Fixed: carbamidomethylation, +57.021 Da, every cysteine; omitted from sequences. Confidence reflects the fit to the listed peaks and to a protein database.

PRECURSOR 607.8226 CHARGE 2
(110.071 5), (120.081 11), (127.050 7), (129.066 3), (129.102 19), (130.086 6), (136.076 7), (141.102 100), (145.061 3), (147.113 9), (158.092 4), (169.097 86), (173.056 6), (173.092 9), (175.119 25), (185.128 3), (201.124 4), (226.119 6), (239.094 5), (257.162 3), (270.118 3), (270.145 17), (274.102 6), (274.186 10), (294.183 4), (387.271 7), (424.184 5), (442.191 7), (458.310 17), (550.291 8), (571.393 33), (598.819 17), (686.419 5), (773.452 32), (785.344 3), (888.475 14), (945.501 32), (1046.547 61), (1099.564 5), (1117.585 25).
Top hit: PATGDSDIALVR, 99%
Mods: none | Monoisotopic mass: 1213.6303 Da | Precursor mass error: +0.3 ppm | Bond coverage: 11 of 11 | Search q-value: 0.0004
Peaks accounted for: {"141.102": "a2", "145.061": "internal GD-CO", "158.092": "y1-NH3", "169.097": "b2", "173.056": "internal GD", "173.092": "internal AT", "175.119": "y1", "185.128": "internal IA", "257.162": "y2-NH3", "270.145": "b3", "274.102": "internal TGD", "274.186": "y2", "387.271": "y3", "424.184": "b5-H2O", "442.191": "b5", "458.310": "y4", "550.291": "y11-H2O 2+", "571.393": "y5", "598.819": "precursor-H2O 2+", "686.419": "y6", "773.452": "y7", "888.475": "y8", "945.501": "y9", "1046.547": "y10", "1099.564": "y11-H2O", "1117.585": "y11"}

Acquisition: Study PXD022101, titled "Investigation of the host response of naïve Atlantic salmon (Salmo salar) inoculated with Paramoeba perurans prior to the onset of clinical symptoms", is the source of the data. Sample organism: Salmo salar. The sample: material: blood serum. Protein digestion was performed with trypsin. The measurements used Q Exactive as the mass spectrometer and HCD for fragmentation.